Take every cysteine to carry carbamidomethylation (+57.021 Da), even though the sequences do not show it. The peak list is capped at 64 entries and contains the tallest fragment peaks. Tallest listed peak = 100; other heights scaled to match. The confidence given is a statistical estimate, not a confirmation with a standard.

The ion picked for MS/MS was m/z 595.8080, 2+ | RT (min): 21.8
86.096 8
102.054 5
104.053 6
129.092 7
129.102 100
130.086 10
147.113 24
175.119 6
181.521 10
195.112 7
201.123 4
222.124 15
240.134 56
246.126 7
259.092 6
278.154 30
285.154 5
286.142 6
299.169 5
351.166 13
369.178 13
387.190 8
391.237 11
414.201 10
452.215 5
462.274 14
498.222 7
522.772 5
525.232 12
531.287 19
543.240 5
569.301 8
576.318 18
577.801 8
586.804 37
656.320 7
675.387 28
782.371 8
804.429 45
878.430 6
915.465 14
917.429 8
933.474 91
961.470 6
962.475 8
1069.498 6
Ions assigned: 86.096 -> Imm-L/I | 102.054 -> a1 | 104.053 -> Imm-M | 129.102 -> y1-H2O | 130.086 -> y1-NH3 | 147.113 -> y1 | 240.134 -> b2-H2O | 259.092 -> internal-EE | 278.154 -> y2 | 285.154 -> internal-VNA | 299.169 -> internal-NAL | 369.178 -> b3-H2O | 387.190 -> b3 | 391.237 -> y3 | 414.201 -> internal-EVNA | 462.274 -> y4 | 498.222 -> b4-H2O | 522.772 -> y9-NH3++ | 531.287 -> y9++ | 576.318 -> y5 | 586.804 -> prec-H2O++ | 675.387 -> y6 | 782.371 -> b7-H2O | 804.429 -> y7 | 915.465 -> y8-H2O | 933.474 -> y8
Likeliest peptide: EKEEVNALMK (0.99)
Mods: none
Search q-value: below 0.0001
From protein: MIF4G domain-containing protein (TGME49_269180, S8GIM9)

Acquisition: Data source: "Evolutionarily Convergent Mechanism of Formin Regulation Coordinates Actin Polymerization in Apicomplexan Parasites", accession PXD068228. Species sampled: Toxoplasma gondii ME49. Experimental condition: strain: ME49; extract: in-gel tryptic digest. Protease for the digest: trypsin. The instrument was Orbitrap Eclipse.